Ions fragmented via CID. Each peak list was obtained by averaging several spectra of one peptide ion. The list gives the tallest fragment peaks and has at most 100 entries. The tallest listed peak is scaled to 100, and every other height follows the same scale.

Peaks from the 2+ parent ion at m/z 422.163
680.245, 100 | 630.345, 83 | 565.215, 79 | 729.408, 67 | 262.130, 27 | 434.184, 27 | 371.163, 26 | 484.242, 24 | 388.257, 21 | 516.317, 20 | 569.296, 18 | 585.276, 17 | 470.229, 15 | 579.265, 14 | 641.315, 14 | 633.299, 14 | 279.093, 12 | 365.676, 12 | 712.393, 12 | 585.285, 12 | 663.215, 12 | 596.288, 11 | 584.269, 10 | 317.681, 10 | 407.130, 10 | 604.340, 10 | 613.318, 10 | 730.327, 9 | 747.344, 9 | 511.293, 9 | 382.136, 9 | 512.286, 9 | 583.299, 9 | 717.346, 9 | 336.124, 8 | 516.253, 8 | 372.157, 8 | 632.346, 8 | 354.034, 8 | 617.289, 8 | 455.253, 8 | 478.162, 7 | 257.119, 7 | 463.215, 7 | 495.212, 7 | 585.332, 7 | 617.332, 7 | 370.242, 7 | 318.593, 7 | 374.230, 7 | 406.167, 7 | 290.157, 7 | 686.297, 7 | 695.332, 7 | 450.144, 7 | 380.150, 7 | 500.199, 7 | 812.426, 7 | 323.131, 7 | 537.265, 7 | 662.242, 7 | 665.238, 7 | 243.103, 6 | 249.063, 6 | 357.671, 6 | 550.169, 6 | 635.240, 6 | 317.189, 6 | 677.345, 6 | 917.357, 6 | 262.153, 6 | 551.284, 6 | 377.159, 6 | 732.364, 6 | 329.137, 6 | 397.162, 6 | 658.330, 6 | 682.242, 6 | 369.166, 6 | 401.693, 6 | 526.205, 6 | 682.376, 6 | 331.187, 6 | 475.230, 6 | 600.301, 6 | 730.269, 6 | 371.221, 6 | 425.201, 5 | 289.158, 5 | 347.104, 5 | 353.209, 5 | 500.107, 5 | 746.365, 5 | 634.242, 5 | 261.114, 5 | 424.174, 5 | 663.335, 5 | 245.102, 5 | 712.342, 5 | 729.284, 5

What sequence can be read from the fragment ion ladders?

With a charge of 2+, the precursor at m/z 422.163 amounts to 842.311 Da as a neutral molecule.

We read the y series from the C-terminus, starting from water plus a proton (19.018):
y2 262.130: +243.112 = possibly D + K, or G + W
y3 377.159: +115.029 = D
y4 434.184: +57.025 = G
y5 565.215: +131.031 = M
y6 680.245: +115.030 = D
From the end of the y ladder to the whole peptide (MH+): 163.07 = Y

That gives YDMGD{243.112}; these steps do not settle the rest.

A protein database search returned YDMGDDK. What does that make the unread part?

243.112 = DK (calculated 243.122)
The whole peptide comes to 842.312 Da, against 842.311 measured.

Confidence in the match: 99%
What each peak is:
y2-NH3	245.102
y2	262.130
b2	279.093
y3	377.159
a3	382.136
y4	434.184
y5	565.215
y6-H2O	662.242
y6-NH3	663.215
y6	680.245